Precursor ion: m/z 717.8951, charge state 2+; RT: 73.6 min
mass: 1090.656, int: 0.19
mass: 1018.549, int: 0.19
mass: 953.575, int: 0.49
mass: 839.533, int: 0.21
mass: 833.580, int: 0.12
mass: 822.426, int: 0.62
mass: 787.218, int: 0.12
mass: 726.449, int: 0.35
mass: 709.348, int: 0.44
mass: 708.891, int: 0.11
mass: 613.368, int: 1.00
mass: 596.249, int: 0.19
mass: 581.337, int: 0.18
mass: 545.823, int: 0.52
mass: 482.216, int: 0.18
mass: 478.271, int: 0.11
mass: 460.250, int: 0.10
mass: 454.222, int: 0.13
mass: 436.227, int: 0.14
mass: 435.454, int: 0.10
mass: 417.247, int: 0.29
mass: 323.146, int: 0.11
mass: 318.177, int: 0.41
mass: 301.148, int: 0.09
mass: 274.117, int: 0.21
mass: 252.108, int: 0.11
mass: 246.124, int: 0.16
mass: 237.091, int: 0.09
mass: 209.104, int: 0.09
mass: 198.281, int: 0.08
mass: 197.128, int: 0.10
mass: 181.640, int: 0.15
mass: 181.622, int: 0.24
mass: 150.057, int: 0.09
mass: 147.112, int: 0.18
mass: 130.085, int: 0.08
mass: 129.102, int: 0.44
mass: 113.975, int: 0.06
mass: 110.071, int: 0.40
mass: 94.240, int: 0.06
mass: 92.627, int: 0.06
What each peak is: 110.07 (immonium H), 129.10 (y1-H2O), 130.09 (y1-NH3), 147.11 (y1), 197.13 (internal PV), 209.10 (internal AH), 246.12 (a2), 252.11 (internal HN), 274.12 (b2), 301.15 (y3-NH3), 318.18 (y3), 323.15 (internal AHN), 417.25 (y4), 436.23 (internal AHNL), 454.22 (a4), 460.25 (b8++), 482.22 (b4), 545.82 (y10++), 581.34 (y11++), 596.25 (b5), 613.37 (y6), 708.89 (prec-H2O++), 709.35 (b6), 726.45 (y7), 822.43 (b7), 839.53 (y8), 953.58 (y9), 1018.55 (b9), 1090.66 (y10)
Peptide candidates:
1. SWAHNLLPVVGNK (almost certain)
Chemical formula: C66H103N19O17
Mass error: -1.6 ppm
Share of listed intensity explained: 86%
Cleavages seen: 10 of 12

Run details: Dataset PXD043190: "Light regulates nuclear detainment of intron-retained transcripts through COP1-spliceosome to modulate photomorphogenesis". Origin (species): Arabidopsis thaliana. Experimental condition: genotype: DCS2 overexpression (YFP tag); treatment: immunoprecipitation bait DCS2 (YFP tag). For digestion, trypsin was used. The instrument in this experiment was Orbitrap Fusion; ions were fragmented by HCD.